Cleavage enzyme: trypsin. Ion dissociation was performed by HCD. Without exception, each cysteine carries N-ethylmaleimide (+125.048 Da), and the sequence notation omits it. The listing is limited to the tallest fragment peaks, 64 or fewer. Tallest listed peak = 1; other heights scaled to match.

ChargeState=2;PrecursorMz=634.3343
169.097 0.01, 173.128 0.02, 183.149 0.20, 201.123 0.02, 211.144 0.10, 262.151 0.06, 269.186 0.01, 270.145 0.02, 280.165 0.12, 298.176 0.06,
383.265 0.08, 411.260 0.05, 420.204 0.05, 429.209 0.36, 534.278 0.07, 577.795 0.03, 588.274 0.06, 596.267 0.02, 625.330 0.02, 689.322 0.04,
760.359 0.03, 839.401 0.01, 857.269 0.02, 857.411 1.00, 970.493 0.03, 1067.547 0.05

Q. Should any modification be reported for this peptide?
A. None.

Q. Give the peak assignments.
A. 857.411 -> y8, 429.209 -> y8++, 183.149 -> int(PI-CO), 280.165 -> b3-H2O, 211.144 -> int(PI), 383.265 -> a4, 534.278 -> y10++, 298.176 -> b3, 588.274 -> y5, 262.151 -> y2, 420.204 -> y8-H2O++, 1067.547 -> y10, 411.260 -> b4, 689.322 -> y6, 760.359 -> y7, 970.493 -> y9, 577.795 -> y11++, 596.267 -> int(PATPND), 625.330 -> precursor-H2O++, 270.145 -> int(PAT), 201.123 -> b2, 173.128 -> a2, 169.097 -> int(PA), 839.401 -> y8-H2O

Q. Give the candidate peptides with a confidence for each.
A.
- LSPIPATPNDSR, probability 0.99